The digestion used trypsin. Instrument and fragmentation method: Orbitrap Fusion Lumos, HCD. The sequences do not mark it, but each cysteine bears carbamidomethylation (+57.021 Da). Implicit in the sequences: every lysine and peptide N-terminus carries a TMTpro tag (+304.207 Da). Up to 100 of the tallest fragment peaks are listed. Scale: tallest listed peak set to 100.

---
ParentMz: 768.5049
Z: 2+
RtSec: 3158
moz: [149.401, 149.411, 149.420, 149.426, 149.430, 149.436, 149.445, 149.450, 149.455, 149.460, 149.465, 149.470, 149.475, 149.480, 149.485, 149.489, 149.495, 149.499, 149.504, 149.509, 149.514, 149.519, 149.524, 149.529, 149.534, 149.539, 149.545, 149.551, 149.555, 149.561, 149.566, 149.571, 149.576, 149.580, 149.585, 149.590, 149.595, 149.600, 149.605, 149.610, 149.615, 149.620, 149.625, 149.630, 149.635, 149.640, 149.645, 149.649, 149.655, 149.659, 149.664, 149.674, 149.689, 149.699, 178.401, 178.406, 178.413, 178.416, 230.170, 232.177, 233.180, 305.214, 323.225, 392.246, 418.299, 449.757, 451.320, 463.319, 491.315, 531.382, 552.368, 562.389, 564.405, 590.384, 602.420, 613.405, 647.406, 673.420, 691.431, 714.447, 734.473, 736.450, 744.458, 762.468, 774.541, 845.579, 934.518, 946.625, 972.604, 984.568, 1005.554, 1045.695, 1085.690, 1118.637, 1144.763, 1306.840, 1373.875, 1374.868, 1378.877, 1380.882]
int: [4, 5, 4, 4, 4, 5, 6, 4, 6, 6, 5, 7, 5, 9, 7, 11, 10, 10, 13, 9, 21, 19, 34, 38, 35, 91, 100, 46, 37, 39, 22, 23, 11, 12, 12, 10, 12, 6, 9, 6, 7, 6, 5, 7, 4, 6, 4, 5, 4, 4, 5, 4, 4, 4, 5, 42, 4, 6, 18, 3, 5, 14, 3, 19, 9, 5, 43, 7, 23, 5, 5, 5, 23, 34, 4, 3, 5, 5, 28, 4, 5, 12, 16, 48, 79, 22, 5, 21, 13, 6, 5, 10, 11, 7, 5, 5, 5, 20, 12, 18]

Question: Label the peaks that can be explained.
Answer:
mz,ion
305.214,intact tag
392.246,b1
451.320,y1
463.319,a2
491.315,b2
562.389,a3
564.405,y2
590.384,b3
673.420,b4-H2O
691.431,b4
734.473,a5
744.458,b5-H2O
762.468,b5
774.541,y4
845.579,y5
946.625,y6
972.604,b7
1045.695,y7
1085.690,b8
1144.763,y8

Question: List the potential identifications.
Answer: SVVTAPIIK [confident, 99%]